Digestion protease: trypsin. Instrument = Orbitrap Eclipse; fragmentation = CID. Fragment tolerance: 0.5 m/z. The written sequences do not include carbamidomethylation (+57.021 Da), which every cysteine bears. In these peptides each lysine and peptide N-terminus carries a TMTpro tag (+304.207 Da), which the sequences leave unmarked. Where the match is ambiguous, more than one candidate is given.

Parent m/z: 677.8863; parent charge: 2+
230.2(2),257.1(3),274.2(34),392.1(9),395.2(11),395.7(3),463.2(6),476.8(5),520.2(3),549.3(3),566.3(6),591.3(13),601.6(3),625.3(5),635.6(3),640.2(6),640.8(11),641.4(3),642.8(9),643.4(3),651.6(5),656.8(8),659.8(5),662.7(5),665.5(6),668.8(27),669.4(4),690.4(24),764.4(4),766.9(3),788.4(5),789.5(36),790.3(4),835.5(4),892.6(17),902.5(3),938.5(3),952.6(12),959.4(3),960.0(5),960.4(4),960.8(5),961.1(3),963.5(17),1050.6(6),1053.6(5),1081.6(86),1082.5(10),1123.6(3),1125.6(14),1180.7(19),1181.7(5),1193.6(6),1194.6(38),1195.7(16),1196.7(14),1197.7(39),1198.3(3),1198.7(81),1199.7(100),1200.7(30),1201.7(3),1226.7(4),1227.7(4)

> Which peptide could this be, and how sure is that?
SAGAVVYEVR (prob. 0.99)

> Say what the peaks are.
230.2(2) unknown,257.1(3) y_2-17,274.2(34) y_2,392.1(9) b_1,395.2(11) unknown,395.7(3) unknown,463.2(6) b_2,476.8(5) unknown,520.2(3) b_3,549.3(3) y_4-17,566.3(6) y_4,591.3(13) b_4,601.6(3) unknown,625.3(5) unknown,635.6(3) unknown,640.2(6) unknown,640.8(11) unknown,641.4(3) unknown,642.8(9) unknown,643.4(3) unknown,651.6(5) unknown,656.8(8) unknown,659.8(5) unknown,662.7(5) unknown,665.5(6) y_5,668.8(27) precursor-18^2,669.4(4) unknown,690.4(24) b_5,764.4(4) y_6,766.9(3) unknown,788.4(5) unknown,789.5(36) b_6,790.3(4) b_6+i,835.5(4) y_7,892.6(17) y_8,902.5(3) unknown,938.5(3) unknown,952.6(12) b_7,959.4(3) unknown,960.0(5) unknown,960.4(4) unknown,960.8(5) unknown,961.1(3) unknown,963.5(17) y_9,1050.6(6) unknown,1053.6(5) a_8,1081.6(86) b_8,1082.5(10) b_8+i,1123.6(3) unknown,1125.6(14) unknown,1180.7(19) b_9,1181.7(5) b_9+i,1193.6(6) unknown,1194.6(38) unknown,1195.7(16) unknown,1196.7(14) unknown,1197.7(39) unknown,1198.3(3) unknown,1198.7(81) unknown,1199.7(100) unknown,1200.7(30) unknown,1201.7(3) unknown,1226.7(4) unknown,1227.7(4) unknown

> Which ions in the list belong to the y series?
y2, y4, y5, y6, y7, y8 and y9.

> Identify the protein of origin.
K(+)-insensitive pyrophosphate-energized proton pump (hppA, A0A291QC56), residues 593 to 602.

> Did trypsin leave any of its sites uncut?
None were missed.